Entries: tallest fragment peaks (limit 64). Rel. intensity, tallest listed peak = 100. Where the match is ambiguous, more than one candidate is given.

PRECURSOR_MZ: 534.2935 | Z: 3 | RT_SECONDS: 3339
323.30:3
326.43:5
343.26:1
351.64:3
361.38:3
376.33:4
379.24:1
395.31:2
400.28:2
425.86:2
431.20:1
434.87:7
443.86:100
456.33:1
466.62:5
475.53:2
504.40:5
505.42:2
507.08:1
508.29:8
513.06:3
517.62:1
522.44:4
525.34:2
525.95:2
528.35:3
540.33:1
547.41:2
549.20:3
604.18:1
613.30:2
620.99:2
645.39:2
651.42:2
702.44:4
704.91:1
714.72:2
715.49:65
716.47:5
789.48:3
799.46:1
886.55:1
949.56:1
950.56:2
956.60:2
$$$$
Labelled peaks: 443.86 y8++, 715.49 b5, 508.29 y4, 434.87 y8-H2O++, 716.47 b5 13C, 702.44 y6, 789.48 y7, 323.30 y5++, 361.38 y3, 395.31 y7++, 525.34 b3-H2O, 645.39 y5, 956.60 b8, 886.55 y8
Leading candidate: (tmt)-IISGDPSGHFSVR (0.99)
Molecular formula: C68[13C]4H114N19[15N]O21
Error: +0.9 ppm
Intensity explained: 75%
Bonds covered: 6 of 12
Protein match: Cadherin-4 (CDH4, P55283)
Species: Homo sapiens
Order not fixed by the main ion series: I1-D5, S11-R13

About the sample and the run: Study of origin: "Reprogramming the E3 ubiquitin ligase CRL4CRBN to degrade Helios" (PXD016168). Sampled organism(s): Homo sapiens. Sample details: run type: fraction series; strain: Jurkat; material: cells; health: T-cell acute lymphoblastic leukemia cell line; time: 4 hours; tmt channels: vehicle (DMSO) x3, ALV1 1 µM, ALV2 1 µM; fraction: 11. Digestion: trypsin. Instrument: Orbitrap Fusion Lumos, CID. MS2 resolution: low (0.5 m/z tolerance).